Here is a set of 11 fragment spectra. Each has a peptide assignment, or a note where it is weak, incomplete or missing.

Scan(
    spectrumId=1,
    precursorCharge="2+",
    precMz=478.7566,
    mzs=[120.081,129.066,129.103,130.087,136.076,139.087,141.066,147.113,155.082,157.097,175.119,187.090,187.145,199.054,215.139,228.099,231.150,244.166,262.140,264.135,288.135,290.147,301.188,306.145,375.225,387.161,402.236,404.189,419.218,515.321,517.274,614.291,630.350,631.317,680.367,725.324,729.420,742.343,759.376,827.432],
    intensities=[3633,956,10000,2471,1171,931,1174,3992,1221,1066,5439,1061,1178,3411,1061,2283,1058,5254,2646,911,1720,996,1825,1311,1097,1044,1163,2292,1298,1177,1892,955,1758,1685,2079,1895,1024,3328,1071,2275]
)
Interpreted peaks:
ion	m/z
y1	147.11
y2	244.17
y4	402.24
y5	515.32
y6	630.35
y7	729.42
b2	228.10
y1-18	129.10
y1-17	130.09
Candidate: [+42.0106]-ANVDISAPK - 90%
Matched intensity: 35%

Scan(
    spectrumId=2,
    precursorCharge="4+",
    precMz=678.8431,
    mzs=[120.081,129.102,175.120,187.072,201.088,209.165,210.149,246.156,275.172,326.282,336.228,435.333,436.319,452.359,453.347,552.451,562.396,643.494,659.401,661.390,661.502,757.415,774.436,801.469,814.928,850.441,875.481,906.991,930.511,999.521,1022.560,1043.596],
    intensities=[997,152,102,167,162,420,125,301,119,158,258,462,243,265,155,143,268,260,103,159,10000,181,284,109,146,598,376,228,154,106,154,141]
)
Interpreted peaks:
ion	m/z
y1	175.12
y2	246.16
y13(2+)	757.42
y14(2+)	814.93
y15(2+)	850.44
y16(2+)	906.99
y18(2+)	999.52
Candidate: QC[+57.0215]ANLQNAIADAEQRGELALK[+57.0215]DAR - 35%

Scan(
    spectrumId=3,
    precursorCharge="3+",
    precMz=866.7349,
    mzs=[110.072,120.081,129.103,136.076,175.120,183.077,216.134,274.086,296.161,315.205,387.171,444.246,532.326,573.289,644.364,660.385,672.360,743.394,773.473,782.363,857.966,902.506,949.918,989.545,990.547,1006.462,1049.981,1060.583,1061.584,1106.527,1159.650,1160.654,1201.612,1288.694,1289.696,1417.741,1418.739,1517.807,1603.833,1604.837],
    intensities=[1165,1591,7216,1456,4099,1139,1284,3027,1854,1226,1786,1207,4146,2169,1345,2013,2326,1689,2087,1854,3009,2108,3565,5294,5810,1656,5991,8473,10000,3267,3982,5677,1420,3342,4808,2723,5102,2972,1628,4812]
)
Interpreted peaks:
ion	m/z
y1	175.12
y9	1106.53
y13(2+)	782.36
y16(2+)	949.92
y17(2+)	1006.46
y18(2+)	1049.98
b2	274.09
b3	387.17
immonium F	120.08
immonium Y	136.08
Candidate: [+42.0106]-AC[+57.0215]LISLGYDVENDRQGEAEFNR - 35%

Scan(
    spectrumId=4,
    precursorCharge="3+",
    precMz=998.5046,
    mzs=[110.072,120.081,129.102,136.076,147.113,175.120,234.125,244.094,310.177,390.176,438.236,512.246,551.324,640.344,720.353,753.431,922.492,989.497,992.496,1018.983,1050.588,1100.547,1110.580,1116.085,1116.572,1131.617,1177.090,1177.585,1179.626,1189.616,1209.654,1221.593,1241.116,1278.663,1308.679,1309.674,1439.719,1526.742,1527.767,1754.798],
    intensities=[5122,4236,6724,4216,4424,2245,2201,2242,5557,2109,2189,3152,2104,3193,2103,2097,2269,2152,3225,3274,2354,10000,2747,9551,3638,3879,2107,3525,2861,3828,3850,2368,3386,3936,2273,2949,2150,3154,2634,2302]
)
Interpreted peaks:
ion	m/z
y1	147.11
y2	310.18
y3	438.24
y4	551.32
y7	922.49
y8	1050.59
y9	1179.63
y10	1308.68
y11	1439.72
y11(2+)	720.35
y12	1526.74
y19(2+)	1177.09
y20(2+)	1241.12
y21(2+)	1309.67
b5	512.25
b6	640.34
b7	753.43
b10	1110.58
b11	1209.65
b19(2+)	1100.55
b21(2+)	1221.59
y1-18	129.10
y16-18(2+)	989.50
b3-18	244.09
prec-17(3+)	992.50
immonium H	110.07
immonium Y	136.08
y19(2+) M+1	1177.59
Candidate: SSSIHKLEDLVQESMEEKEELLQYK isolated at M+1 - 99%
Matched intensity: 68%

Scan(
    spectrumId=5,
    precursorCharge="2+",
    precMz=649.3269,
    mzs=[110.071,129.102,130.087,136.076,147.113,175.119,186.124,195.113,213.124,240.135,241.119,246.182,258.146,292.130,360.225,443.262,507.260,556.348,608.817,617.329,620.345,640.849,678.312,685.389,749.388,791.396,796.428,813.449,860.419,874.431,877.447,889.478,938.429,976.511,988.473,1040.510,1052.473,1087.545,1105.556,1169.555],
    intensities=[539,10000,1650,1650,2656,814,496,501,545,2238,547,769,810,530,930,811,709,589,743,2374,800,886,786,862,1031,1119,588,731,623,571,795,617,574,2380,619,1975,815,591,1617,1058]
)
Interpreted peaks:
ion	m/z
y1	147.11
y2	246.18
y3	360.23
y4	507.26
y5	620.35
y6	749.39
y7	877.45
y8	1040.51
y9	1169.56
b2	258.15
b5	678.31
b6	791.40
b7	938.43
b8	1052.47
y1-18	129.10
y1-17	130.09
y4-64	443.26
y5-64	556.35
y6-64	685.39
y7-64	813.45
y7-17	860.42
y8-64	976.51
y9-64	1105.56
b2-18	240.14
b2-17	241.12
b7-64	874.43
b8-64	988.47
b9-64	1087.55
prec-64(2+)	617.33
internal YQ	292.13
immonium Y	136.08
Candidate: KEYQELM[+15.9949]NVK - 99%
Matched intensity: 88%

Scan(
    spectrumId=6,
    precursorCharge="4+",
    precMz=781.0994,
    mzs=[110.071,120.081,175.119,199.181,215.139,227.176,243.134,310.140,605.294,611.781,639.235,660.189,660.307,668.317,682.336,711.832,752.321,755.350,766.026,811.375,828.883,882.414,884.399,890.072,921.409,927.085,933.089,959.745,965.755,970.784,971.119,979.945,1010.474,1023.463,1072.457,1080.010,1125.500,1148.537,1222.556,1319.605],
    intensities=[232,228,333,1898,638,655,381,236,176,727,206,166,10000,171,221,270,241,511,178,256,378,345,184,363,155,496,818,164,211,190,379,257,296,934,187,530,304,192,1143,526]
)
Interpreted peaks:
ion	m/z
y1	175.12
y11(2+)	605.29
y20(2+)	1072.46
y27(3+)	965.76
b2	227.18
y13-98(2+)	668.32
y14-98(2+)	711.83
y14-17(2+)	752.32
y15-98(2+)	755.35
y16-98(2+)	828.88
y19-98(2+)	979.95
y20-98(2+)	1023.46
y21-98(2+)	1080.01
y22-98(2+)	1148.54
a2	199.18
immonium H	110.07
immonium F	120.08
Candidate: LLEGEDAHLSSSQFSSGS[+79.9663]QSSRDVTSSSR - 50% or LLEGEDAHLSSSQFSSGSQSSRDVTS[+79.9663]SSR - 5% or LLEGEDAHLSSSQFSSGSQSSRDVTSS[+79.9663]SR - 5% or LLEGEDAHLSSSQFSSGSQSSRDVTSSS[+79.9663]R - 5%
The site of the modification is ambiguous.

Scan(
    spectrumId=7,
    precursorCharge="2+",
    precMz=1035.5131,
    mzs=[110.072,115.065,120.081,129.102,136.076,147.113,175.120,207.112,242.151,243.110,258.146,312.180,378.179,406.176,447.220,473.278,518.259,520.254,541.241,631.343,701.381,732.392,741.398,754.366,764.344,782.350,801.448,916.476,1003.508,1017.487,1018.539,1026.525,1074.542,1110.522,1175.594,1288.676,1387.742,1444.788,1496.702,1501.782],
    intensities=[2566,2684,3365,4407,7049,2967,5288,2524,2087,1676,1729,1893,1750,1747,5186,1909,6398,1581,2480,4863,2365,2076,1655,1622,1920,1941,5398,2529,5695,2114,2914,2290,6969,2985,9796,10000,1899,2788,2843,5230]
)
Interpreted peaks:
ion	m/z
y1	147.11
y4	447.22
y5	518.26
y6	631.34
y8	801.45
y9	916.48
y10	1003.51
y11	1074.54
y12	1175.59
y13	1288.68
y14	1387.74
y16	1501.78
b5	406.18
b9	782.35
y1-18	129.10
y2-18	258.15
b9-18	764.34
a2	207.11
a5	378.18
internal LAG	242.15
internal AGN	243.11
immonium Y	136.08
Candidate: AYGGGYGGVLTASDGLLAGNEK - 99%
Matched intensity: 67%

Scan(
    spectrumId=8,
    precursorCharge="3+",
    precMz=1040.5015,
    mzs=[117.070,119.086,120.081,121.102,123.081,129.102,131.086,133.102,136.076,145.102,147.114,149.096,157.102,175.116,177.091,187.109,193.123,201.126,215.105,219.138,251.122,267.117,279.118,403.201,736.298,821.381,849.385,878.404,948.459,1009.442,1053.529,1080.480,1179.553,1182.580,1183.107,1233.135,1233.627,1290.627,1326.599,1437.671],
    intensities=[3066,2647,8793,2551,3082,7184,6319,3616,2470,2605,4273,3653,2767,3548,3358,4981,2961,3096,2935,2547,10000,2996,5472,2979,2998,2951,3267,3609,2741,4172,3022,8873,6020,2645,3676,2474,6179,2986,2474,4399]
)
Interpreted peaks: no ion series assigned
Candidate: none found

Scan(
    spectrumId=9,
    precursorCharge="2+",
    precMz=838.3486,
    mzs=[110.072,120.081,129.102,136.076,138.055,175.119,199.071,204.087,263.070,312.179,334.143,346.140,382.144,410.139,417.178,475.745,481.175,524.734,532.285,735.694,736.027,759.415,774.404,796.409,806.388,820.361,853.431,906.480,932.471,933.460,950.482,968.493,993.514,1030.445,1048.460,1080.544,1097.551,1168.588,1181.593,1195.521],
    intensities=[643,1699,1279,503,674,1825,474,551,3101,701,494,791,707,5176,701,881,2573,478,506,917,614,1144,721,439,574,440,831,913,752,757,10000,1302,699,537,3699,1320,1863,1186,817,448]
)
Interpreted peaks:
ion	m/z
y1	175.12
y2	312.18
y9	1048.46
y9(2+)	524.73
y10	1195.52
b2	263.07
b3	410.14
b4	481.18
y7-98	796.41
y8-98	853.43
y9-98	950.48
y9-18	1030.45
y9-98(2+)	475.75
y10-98	1097.55
y11-98	1168.59
b2-64	199.07
b3-64	346.14
b4-64	417.18
a3	382.14
internal DFA	334.14
immonium H	110.07
immonium F	120.08
Candidate: M[+15.9949]DFAFPGSTNS[+79.9663]LHR - 40% or M[+15.9949]DFAFPGST[+79.9663]NSLHR - 30% or M[+15.9949]DFAFPGS[+79.9663]TNSLHR - 25%
The site of the modification is ambiguous.

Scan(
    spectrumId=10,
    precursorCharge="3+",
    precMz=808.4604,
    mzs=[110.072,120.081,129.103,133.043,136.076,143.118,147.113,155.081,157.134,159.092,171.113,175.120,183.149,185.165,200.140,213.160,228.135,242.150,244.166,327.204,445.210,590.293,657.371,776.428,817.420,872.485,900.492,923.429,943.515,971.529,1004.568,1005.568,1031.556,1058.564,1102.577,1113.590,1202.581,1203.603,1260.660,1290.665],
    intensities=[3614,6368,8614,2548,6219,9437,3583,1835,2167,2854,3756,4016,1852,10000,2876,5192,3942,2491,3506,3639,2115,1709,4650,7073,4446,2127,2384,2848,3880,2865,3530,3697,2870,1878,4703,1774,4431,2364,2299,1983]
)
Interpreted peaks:
ion	m/z
y1	147.11
y2	244.17
y4	590.29
y6	817.42
y8	1031.56
y11	1260.66
b2	213.16
b3	327.20
y1-18	129.10
y3-17	445.21
a2	185.17
immonium W	159.09
Candidate: VINLGKPLTNLGTATLNIQW[+31.9898]PK - 40%

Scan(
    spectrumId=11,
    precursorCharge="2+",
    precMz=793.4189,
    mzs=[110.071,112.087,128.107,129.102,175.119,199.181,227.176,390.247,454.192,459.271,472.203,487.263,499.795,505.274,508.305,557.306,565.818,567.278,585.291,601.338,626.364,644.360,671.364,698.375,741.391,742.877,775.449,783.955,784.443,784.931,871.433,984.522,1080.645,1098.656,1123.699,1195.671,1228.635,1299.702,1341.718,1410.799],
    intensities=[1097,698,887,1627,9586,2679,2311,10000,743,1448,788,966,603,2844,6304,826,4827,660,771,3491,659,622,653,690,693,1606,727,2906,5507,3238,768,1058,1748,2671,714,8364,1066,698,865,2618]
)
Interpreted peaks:
ion	m/z
y1	175.12
y3	459.27
y10(2+)	601.34
b4	472.20
b5	585.29
b6	698.38
y5-18	671.36
y7-17	871.43
y8-17	984.52
b4-18	454.19
b5-18	567.28
a1	128.11
immonium R-17	112.09
Candidate: [+42.0106]-LNDSILQATEQRR - 90%
Matched intensity: 24%

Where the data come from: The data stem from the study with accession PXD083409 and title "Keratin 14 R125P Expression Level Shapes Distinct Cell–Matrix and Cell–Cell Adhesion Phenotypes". The origin of the sample is Homo sapiens. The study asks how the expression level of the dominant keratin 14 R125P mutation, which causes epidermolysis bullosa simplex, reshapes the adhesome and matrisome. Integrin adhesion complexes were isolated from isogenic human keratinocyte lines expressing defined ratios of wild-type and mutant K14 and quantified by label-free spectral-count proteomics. The sample: material: integrin adhesion complexes from keratinocytes; time: 72 h culture; extract: DTBP-crosslinked integrin adhesion complex isolation, in-gel trypsin digestion. Protein cleavage by trypsin. Note that the instrument was Q Exactive HF.